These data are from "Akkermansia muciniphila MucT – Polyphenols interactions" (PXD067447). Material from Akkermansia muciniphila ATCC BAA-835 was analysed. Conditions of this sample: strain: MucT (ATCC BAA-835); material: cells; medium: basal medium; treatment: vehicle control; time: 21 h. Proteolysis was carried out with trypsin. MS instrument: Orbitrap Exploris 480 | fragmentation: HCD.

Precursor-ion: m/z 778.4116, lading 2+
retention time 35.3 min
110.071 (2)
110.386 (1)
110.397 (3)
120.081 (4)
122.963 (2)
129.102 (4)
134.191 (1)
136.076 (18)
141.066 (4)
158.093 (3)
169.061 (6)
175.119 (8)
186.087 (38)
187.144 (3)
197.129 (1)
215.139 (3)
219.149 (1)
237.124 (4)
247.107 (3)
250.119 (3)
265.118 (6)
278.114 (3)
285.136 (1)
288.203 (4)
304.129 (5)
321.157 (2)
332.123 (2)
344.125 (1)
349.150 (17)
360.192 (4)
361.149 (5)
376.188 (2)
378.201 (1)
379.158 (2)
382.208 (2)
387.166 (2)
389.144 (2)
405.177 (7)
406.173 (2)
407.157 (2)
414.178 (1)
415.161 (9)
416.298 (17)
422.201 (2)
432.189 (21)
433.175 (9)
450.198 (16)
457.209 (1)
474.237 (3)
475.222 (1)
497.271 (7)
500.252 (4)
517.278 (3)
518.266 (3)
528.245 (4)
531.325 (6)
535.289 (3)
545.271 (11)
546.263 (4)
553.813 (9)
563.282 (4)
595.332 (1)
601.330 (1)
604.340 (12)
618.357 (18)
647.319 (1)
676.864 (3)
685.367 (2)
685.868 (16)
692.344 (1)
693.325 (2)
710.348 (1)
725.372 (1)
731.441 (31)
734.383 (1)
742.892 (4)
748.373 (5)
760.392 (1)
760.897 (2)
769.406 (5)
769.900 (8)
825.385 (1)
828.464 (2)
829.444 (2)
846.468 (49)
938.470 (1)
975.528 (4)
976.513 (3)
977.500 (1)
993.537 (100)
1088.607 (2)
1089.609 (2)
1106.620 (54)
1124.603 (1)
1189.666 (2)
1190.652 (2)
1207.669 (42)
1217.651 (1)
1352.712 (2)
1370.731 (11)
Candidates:
#1 ANYTLFDLSDKLR	99%
Chemical formula: C70H110N18O22; Theoretical neutral mass: 1554.8042 Da; Share of listed intensity explained: 88%; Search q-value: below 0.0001; Taxon: Akkermansia muciniphila; Neutral mass: 1554.809 Da
Peak identities: 175.119 y1; 288.203 y2; 416.298 y3; 531.325 y4; 618.357 y5; 731.441 y6; 846.468 y7; 993.537 y8; 497.271 y8++; 1106.620 y9; 553.813 y9++; 1207.669 y10; 604.340 y10++; 1370.731 y11; 685.868 y11++; 742.892 y12++; 186.087 b2; 349.150 b3; 450.198 b4; 563.282 b5; 710.348 b6; 825.385 b7; 938.470 b8; 601.330 y5-NH3; 828.464 y7-H2O; 829.444 y7-NH3; 975.528 y8-H2O; 976.513 y8-NH3; 1088.607 y9-H2O; 1189.666 y10-H2O; 1190.652 y10-NH3; 595.332 y10-H2O++; 1352.712 y11-H2O; 676.864 y11-H2O++; 734.383 y12-NH3++; 169.061 b2-NH3; 332.123 b3-NH3; 432.189 b4-H2O; 433.175 b4-NH3; 545.271 b5-H2O; 692.344 b6-H2O; 693.325 b6-NH3; 158.093 a2; 321.157 a3; 422.201 a4; 535.289 a5; 769.406 precursor-H2O++; 769.900 precursor-NH3++; 187.144 int TL-CO; 197.129 int TL-H2O; 215.139 int TL; 237.124 int YT-CO; 247.107 int YT-H2O; 250.119 int NY-CO; 265.118 int YT; 278.114 int NY; 360.192 int YTL-H2O; 361.149 int NYT-H2O; 376.188 int LFD; 378.201 int YTL; 379.158 int NYT; 120.081 imm. F; 136.076 imm. Y; 1089.609 y9-H2O isotope